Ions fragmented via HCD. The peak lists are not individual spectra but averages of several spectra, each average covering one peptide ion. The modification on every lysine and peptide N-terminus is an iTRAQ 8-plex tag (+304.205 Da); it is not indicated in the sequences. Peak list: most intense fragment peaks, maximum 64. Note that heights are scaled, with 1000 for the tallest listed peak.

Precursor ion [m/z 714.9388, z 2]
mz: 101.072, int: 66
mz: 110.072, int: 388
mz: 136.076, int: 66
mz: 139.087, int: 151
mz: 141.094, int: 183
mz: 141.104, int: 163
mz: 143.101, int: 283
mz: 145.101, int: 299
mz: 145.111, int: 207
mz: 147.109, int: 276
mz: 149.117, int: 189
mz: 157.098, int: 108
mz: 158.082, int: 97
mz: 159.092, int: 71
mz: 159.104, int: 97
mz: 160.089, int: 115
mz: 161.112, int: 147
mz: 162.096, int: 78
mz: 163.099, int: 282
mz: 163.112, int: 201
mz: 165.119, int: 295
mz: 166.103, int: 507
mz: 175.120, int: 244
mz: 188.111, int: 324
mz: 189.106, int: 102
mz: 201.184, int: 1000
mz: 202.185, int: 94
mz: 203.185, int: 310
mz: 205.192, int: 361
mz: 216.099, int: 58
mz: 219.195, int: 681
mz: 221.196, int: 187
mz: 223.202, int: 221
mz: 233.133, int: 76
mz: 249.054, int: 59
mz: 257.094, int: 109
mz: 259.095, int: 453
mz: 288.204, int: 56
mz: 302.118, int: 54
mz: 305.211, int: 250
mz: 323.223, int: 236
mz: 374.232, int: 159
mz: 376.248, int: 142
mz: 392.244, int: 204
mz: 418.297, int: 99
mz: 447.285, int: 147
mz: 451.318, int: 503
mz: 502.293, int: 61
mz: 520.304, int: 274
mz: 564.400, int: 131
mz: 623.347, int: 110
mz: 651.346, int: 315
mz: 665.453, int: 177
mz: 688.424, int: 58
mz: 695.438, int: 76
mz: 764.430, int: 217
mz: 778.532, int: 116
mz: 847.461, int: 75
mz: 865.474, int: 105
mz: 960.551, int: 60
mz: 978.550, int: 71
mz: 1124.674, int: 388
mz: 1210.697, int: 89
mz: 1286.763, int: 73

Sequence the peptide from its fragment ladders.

The precursor ion at m/z 714.9388 carries charge 2+, so its neutral mass is 1427.863 Da.

y series | from C-terminus | start H2O + H+ (19.018):
y1 451.318: +432.300 = K(+304.21)
y2 564.400: +113.082 = L/I
y3 665.453: +101.053 = T
y4 778.532: +113.079 = L/I
Subtract the last y ion from the whole peptide (MH+): 650.34 = an unresolved gap

b series, read from the N-terminus, starting from a proton (1.007):
b1 392.244: +391.237 = S with the terminal +304.21
b2 520.304: +128.060 = Q
b3 651.346: +131.042 = M
b4 764.430: +113.084 = L/I
b5 865.474: +101.044 = T
b6 978.550: +113.076 = L/I
The whole peptide (MH+ - H2O) lies 432.31 above the last b ion, matching K(+304.21)

The match is SQMITLK (calculated mass 1427.863 Da). Telling L from I takes more than these masses.

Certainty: firm
Assigned peaks: y1 at 451.318; y2 at 564.400; y3 at 665.453; y4 at 778.532; b1 at 392.244; b2 at 520.304; b3 at 651.346; b4 at 764.430; b5 at 865.474; b6 at 978.550; b2-H2O at 502.293; b5-H2O at 847.461; b6-H2O at 960.551; a3 at 623.347; imm(Q) at 101.072; whole tag at 305.211